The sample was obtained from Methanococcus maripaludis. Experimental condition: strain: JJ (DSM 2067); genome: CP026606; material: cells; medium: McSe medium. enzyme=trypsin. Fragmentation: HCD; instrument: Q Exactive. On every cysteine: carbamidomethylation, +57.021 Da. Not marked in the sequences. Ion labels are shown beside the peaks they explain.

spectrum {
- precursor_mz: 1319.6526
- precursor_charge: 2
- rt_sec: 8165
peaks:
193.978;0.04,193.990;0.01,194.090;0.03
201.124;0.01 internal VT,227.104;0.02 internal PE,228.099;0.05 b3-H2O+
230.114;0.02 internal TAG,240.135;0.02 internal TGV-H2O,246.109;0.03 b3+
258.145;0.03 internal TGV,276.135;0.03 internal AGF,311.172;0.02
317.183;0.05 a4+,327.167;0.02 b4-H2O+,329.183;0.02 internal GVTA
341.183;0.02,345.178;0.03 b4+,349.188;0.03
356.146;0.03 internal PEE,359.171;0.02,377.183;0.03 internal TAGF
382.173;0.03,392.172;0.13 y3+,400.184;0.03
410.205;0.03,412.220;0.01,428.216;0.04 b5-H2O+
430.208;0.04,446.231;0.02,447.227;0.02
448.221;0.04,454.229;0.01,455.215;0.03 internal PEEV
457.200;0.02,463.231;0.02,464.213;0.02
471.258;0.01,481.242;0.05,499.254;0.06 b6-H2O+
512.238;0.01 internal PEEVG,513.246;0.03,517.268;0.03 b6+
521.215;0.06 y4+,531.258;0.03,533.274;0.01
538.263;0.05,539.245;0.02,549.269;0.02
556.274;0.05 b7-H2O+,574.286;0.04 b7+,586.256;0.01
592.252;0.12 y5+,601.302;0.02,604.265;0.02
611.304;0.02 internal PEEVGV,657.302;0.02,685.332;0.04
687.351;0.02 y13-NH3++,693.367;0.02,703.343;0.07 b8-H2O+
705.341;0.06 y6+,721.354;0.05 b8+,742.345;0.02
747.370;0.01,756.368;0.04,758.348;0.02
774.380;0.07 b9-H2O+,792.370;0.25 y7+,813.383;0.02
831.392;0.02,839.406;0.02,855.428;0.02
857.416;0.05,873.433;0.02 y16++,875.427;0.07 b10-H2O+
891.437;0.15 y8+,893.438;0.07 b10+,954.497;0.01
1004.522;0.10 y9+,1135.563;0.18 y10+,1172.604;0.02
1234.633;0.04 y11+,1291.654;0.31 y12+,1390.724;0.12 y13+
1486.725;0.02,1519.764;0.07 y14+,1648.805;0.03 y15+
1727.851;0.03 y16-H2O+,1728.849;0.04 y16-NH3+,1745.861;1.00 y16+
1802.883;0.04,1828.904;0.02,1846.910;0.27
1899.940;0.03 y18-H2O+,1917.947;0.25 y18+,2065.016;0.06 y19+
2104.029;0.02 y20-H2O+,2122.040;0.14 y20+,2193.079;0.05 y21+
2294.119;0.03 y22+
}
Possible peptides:
1. STGVTAGFATPEEVGVMIVSLAEGCR	firm
Calculated mass: 2637.2778 Da; Mass error: +4.9 ppm; Bonds covered: 20 of 25; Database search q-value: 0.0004; Measured neutral mass: 2637.291 Da